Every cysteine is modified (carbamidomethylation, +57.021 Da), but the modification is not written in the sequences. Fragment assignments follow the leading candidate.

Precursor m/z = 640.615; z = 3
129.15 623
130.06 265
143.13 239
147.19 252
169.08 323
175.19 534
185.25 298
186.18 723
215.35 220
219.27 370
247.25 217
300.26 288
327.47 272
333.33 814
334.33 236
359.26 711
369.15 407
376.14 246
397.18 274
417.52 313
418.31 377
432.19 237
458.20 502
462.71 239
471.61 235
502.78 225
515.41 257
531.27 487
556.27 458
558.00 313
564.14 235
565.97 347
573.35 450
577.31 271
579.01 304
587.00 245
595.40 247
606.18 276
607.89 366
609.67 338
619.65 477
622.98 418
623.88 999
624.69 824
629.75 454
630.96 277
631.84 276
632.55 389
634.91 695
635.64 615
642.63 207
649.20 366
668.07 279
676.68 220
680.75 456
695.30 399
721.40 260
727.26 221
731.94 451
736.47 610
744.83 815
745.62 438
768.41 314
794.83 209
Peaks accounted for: y10++ (623.88) | y12++ (744.83) | b2 (186.18) | p-H2O+++ (634.91) | y1 (175.19) | y4 (531.27) | y11++ (680.75) | y9++ (573.35) | b12++ (695.30) | y3 (418.31) | b4 (432.19) | y13++ (794.83)
Peptide: GQM[Oxidation]VEITDDCSHLQDR
Match confidence: firm, 99%
Modifications: oxidation on M3
Calculated mass: 1918.8149 Da
Intensity explained: 26%
Residues the ladder does not order: G1-Q2, D8-H12, Q14-D15

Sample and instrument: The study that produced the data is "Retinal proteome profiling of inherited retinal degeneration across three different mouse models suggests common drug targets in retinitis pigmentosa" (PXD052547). Sample species: Mus musculus. Experimental condition: material: retina; genotype: RhoP23H/WT heterozygous; health: retinitis pigmentosa model (autosomal dominant). Protease for the digest: trypsin. For these measurements the instrument was Orbitrap Fusion Lumos and fragmentation was done by HCD. Low-resolution MS/MS; allow 0.5 m/z on fragment masses.